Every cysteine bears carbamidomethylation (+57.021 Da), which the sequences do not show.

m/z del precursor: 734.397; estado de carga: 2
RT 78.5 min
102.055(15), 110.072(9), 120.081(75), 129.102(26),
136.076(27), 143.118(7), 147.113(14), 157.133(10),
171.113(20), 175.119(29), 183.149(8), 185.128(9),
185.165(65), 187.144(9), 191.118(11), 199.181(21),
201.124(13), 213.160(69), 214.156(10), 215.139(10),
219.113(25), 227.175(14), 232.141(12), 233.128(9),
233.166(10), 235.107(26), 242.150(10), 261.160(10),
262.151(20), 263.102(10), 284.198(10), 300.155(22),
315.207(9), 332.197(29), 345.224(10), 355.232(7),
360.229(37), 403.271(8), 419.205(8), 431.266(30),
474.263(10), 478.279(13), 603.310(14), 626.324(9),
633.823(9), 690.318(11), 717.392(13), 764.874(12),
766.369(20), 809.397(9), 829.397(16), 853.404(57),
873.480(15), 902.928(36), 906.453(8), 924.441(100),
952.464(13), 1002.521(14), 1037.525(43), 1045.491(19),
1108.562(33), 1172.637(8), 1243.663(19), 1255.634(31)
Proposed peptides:
  VLFAIASYEEIGR (very strong, 99%)
Explained intensity: 64%; Backbone bonds with an ion: 11 of 12; Order not fixed by the main ion series: V1-L2
Annotated peaks:
m/z 102.06: Imm-E
m/z 120.08: Imm-F
m/z 136.08: Imm-Y
m/z 143.12: int. IG-CO
m/z 157.13: int. AI-CO
m/z 171.11: int. IG
m/z 175.12: y1
m/z 185.13: int. AI
m/z 185.17: a2
m/z 191.12: int. FA-CO
m/z 213.16: b2
m/z 219.11: int. FA
m/z 232.14: y2
m/z 233.17: int. LF-CO
m/z 261.16: int. LF
m/z 300.16: int. EIG
m/z 332.20: int. LFA
m/z 345.22: y3
m/z 360.23: b3
m/z 403.27: a4
m/z 431.27: b4
m/z 474.26: y4
m/z 603.31: y5
m/z 766.37: y6
m/z 853.40: y7
m/z 924.44: y8
m/z 1037.53: y9
m/z 1108.56: y10
m/z 1255.63: y11

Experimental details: Protease: trypsin. Spectra from Q Exactive HF-X, fragmentation method HCD.